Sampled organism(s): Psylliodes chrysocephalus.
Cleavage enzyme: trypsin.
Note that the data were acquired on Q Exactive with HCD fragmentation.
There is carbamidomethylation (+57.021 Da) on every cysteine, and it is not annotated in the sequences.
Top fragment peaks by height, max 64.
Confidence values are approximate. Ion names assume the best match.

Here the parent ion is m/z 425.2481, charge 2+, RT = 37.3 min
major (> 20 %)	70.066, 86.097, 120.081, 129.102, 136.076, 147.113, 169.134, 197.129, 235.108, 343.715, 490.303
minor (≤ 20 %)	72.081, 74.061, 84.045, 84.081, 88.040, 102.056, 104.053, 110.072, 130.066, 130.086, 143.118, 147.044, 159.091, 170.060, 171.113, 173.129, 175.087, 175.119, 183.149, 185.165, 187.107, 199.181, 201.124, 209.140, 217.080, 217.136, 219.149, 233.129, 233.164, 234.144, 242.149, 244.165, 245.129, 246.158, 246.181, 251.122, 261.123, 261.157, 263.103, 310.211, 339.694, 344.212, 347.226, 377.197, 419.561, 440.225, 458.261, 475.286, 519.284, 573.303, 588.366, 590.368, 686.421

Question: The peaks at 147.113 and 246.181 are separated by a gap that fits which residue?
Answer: Subtraction gives 99.068, which matches the residue mass of valine (V) (99.068).

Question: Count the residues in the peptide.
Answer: The peptide has 7 residues.

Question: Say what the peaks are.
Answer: Imm-P (70.066); Imm-V (72.081); Imm-K-NH3 (84.081); Imm-F (120.081); y1-H2O (129.102); y1-NH3 (130.086); Imm-Y (136.076); y1 (147.113); internal PV-CO (169.134); internal PV (197.129); a2 (233.129); internal PF (245.129); y2 (246.181); b2 (261.123); y6(2+) (343.715); y4 (490.303); y6 (686.421)

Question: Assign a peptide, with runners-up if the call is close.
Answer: YPVPFVK
ID confidence: 0.95

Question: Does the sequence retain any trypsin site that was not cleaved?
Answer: No site was missed.

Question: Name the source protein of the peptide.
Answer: Salivary secreted peptide (PSYICH_LOCUS6172, A0A9P0GA05), residues 55 to 61.